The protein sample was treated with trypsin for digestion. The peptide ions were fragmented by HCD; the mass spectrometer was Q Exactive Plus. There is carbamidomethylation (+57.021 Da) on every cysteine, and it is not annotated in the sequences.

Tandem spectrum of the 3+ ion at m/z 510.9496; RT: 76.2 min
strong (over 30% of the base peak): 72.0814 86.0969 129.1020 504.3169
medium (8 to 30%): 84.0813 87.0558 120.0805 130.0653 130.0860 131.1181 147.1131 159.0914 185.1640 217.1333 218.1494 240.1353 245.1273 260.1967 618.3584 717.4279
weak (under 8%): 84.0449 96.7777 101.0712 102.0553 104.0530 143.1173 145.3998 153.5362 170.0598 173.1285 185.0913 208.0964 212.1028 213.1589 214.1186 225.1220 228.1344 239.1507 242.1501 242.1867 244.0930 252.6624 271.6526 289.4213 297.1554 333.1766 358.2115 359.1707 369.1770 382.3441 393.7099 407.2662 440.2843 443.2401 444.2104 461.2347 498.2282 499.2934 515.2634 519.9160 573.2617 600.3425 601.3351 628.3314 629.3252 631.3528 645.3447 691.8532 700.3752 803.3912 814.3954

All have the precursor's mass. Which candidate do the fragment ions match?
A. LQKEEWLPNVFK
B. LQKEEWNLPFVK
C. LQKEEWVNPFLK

It is C, LQKEEWVNPFLK. Count of matched b and y ions: 7 for A, 7 for B and 12 for C.

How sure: 0.99
Peak annotations: {"86.0969": "immonium L/I", "72.0814": "immonium V", "504.3169": "y4", "129.1020": "y1-H2O", "159.0914": "immonium W", "84.0813": "immonium K-NH3", "618.3584": "y5", "260.1967": "y2", "147.1131": "y1", "245.1273": "PF internal", "717.4279": "y6", "120.0805": "immonium F", "217.1333": "PF-CO internal", "87.0558": "immonium N", "130.0860": "y1-NH3", "359.1707": "NPF internal", "242.1501": "b2", "212.1028": "NP internal", "407.2662": "y3", "358.2115": "PFL internal", "84.0449": "immonium E-H2O", "102.0553": "immonium E", "645.3447": "y10 2+", "225.1220": "b2-NH3", "242.1867": "y2-H2O", "628.3314": "b5", "101.0712": "immonium Q", "814.3954": "b6", "252.6624": "y4 2+", "601.3351": "y5-NH3", "214.1186": "VN internal", "700.3752": "y11-H2O 2+", "499.2934": "b4"}